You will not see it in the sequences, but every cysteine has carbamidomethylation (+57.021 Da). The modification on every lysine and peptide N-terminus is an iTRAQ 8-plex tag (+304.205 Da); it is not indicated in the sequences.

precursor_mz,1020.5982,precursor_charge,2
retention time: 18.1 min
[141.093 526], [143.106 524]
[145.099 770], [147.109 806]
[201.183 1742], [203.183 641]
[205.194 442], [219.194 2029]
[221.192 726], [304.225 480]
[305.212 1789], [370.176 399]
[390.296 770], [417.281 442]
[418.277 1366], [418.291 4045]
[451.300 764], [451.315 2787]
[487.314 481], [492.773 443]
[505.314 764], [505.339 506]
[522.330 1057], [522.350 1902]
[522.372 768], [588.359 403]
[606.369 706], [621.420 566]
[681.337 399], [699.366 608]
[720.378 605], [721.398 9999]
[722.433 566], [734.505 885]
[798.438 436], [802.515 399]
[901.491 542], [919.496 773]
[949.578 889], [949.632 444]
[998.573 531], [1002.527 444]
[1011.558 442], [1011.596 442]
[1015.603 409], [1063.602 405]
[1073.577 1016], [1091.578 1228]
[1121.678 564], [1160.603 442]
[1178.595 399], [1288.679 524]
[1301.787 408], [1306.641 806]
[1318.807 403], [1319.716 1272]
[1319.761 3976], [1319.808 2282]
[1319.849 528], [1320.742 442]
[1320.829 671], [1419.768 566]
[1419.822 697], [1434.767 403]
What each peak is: y1 at 451.315; y2 at 522.350; y3 at 621.420; y4 at 734.505; y6 at 949.578; y8 at 1121.678; y10 at 1319.761; b1 at 418.291; b3 at 606.369; b4 at 721.398; b6 at 919.496; b8 at 1091.578; b9 at 1178.595; b11 at 1419.768; y10-H2O at 1301.787; b2-H2O at 487.314; b3-H2O at 588.359; b6-H2O at 901.491; b7-H2O at 1002.527; b8-H2O at 1073.577; b9-H2O at 1160.603; b10-H2O at 1288.679; a1 at 390.296; precursor-H2O++ at 1011.596; tag ion at 305.212
Possible sequences: {"LSTDPTTASQLVAK": "99%"}
PTMs: only the fixed ones; Elemental formula: C75[13C]14H154N22[15N]2O29; Bonds covered: 10 of 13; Neutral mass: 2039.182 Da

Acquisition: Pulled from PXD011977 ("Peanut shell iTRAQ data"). The specimen is from Arachis hypogaea. Sample conditions: run type: fraction series; material: shell; extract: high-pH reversed-phase peptide fraction; itraq channels: mixed treatment conditions. enzyme=trypsin. Spectra from TripleTOF 5600.